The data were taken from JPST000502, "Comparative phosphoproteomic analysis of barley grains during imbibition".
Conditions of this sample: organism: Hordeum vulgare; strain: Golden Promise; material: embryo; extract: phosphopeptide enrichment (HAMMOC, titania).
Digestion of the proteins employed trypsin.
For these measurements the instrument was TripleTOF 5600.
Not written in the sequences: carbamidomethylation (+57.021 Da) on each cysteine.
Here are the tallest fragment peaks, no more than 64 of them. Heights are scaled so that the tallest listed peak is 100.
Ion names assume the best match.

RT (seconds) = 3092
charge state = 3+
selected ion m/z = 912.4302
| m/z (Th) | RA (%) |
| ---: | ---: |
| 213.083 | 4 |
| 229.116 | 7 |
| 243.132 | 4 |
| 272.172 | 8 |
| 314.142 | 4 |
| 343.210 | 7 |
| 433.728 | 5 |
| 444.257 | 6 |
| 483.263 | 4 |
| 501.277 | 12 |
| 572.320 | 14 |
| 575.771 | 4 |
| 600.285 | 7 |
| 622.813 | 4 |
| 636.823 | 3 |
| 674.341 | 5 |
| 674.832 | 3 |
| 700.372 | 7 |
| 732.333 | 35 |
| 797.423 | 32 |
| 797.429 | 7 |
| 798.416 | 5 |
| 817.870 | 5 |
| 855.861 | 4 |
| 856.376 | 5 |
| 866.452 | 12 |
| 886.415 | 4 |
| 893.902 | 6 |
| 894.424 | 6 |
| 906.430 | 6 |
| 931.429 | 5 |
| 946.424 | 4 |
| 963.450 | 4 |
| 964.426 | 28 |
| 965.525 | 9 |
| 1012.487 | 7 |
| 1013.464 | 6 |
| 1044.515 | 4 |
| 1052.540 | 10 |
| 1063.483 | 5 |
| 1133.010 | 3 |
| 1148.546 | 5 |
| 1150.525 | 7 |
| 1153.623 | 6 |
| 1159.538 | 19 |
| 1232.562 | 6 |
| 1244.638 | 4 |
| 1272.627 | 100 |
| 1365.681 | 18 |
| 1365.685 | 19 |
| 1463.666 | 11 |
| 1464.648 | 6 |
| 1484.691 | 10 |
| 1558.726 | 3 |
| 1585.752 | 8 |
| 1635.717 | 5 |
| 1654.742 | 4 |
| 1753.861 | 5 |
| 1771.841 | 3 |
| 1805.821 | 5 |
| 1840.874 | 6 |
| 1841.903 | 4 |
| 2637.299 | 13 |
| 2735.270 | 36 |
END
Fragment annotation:
1272.627  b10
2735.270  p
732.333  y14++
964.426  y9
1159.538  b9
1365.681  y14-H3PO4
572.320  y6
501.277  y5
866.452  y9-H3PO4
1463.666  y14
1052.540  y11-H3PO4
1484.691  b12
965.525  y10-H3PO4
272.172  y2
1585.752  b13
797.429  y8
1150.525  y11
343.210  y3
229.116  b2
1012.487  b8
600.285  b5
700.372  y7
906.430  p-H2O+++
444.257  y4
1232.562  b22++
1840.874  b16-H3PO4
1063.483  y10
433.728  y9-H3PO4++
1148.546  y21-H3PO4++
1753.861  b15-H2O
886.415  b15++
575.771  y11++
946.424  y9-H2O
243.132  internal LE
1654.742  b14-H2O
1244.638  a10
483.263  y5-H2O
1771.841  b15
1133.010  y20++
1558.726  y15-H2O
636.823  b10++
Hits:
1. DLLEEFQHFLPDTSVS[Phospho]PQAGTAPR [very high]
Monoisotopic mass: 2734.2640 Da | Matched intensity: 74% | Backbone bonds with an ion: 17 of 23 | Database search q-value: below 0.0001 | Observed mass: 2734.269 Da